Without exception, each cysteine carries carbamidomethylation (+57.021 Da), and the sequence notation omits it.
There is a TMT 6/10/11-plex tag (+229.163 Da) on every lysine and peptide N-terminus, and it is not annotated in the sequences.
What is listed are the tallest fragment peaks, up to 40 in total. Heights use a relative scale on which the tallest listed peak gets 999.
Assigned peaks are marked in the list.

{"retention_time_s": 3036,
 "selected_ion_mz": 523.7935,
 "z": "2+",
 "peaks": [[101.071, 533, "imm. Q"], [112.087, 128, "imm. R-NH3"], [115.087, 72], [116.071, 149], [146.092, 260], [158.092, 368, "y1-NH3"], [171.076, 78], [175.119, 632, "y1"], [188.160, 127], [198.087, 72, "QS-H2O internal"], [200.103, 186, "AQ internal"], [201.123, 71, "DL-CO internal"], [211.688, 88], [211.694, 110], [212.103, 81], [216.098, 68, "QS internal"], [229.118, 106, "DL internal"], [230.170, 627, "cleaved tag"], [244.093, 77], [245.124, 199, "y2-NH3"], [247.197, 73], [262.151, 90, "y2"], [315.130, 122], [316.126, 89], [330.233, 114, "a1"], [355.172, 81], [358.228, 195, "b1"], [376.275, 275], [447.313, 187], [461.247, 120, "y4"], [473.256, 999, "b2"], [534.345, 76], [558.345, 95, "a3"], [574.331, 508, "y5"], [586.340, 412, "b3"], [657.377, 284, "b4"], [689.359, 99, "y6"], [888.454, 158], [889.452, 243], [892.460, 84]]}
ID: QDLAQSR
Match probability: 0.99
Mods: only the fixed ones
Elemental formula: C40[13C]4H76N13[15N]O15
Monoisotopic mass: 1045.5719 Da
Precursor error: +0.5 ppm
Matched intensity: 71%
Measured neutral mass: 1045.572 Da
Residues whose order the peaks leave open: none

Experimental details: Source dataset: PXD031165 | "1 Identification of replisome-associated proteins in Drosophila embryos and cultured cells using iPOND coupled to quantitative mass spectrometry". The sample analysed here came from Drosophila melanogaster. Proteins were cut into peptides with trypsin. MS/MS fragmentation: HCD.